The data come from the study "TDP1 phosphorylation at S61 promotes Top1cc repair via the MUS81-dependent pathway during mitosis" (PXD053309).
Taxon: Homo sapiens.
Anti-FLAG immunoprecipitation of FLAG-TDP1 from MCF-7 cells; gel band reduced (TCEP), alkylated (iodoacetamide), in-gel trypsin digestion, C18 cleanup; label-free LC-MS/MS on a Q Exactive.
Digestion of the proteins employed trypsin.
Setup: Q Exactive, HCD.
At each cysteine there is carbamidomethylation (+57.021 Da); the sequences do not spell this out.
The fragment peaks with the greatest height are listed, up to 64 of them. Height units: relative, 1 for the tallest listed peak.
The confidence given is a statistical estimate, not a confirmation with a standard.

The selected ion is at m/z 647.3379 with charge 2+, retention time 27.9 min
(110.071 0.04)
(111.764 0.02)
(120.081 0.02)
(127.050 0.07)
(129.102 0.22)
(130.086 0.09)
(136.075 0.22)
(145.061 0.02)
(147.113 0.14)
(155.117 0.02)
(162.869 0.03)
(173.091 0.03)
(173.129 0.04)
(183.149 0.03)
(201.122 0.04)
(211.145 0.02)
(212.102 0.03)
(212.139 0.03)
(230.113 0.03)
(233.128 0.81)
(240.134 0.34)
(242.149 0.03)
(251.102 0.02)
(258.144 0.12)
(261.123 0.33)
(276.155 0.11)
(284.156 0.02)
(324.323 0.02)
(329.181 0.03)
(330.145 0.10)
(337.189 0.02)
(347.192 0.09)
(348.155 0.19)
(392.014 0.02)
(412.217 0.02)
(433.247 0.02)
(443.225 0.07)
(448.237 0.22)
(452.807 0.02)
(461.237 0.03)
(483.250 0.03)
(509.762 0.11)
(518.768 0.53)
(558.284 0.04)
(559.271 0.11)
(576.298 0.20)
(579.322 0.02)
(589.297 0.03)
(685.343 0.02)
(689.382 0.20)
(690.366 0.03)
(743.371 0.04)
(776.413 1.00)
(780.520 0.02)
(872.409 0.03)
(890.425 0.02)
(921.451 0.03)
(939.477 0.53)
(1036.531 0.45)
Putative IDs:
#1 GSLPYSIQTAEK (very strong, 99%)
Intensity explained: 92%
Bond coverage: 10 of 11
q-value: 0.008
Neutral mass: 1292.661 Da
Peptide ends: one end was not made by the enzyme
Residues whose order the peaks leave open: G1-S2
Peak labels: 776.413 (y7); 233.128 (internal PY-28); 939.477 (y8); 518.768 (y9^2); 1036.531 (y9); 240.134 (b3-18); 261.123 (internal PY); 136.075 (immonium Y); 448.237 (y4); 129.102 (y1-18); 689.382 (y6); 576.298 (y5); 348.155 (internal PYS); 147.113 (y1); 258.144 (b3); 559.271 (y5-17); 509.762 (y9-18^2); 276.155 (y2); 330.145 (internal PYS-18); 130.086 (y1-17); 347.192 (y3); 127.050 (b2-18); 558.284 (y5-18); 201.122 (internal SL); 173.129 (internal SL-28); 230.113 (internal QT); 183.149 (internal LP-28); 242.149 (internal IQ); 212.102 (internal QT-18); 329.181 (y3-18); 461.237 (y8-18^2); 173.091 (internal TA); 589.297 (internal PYSIQ); 145.061 (b2); 211.145 (internal LP); 251.102 (internal YS); 337.189 (b4-18)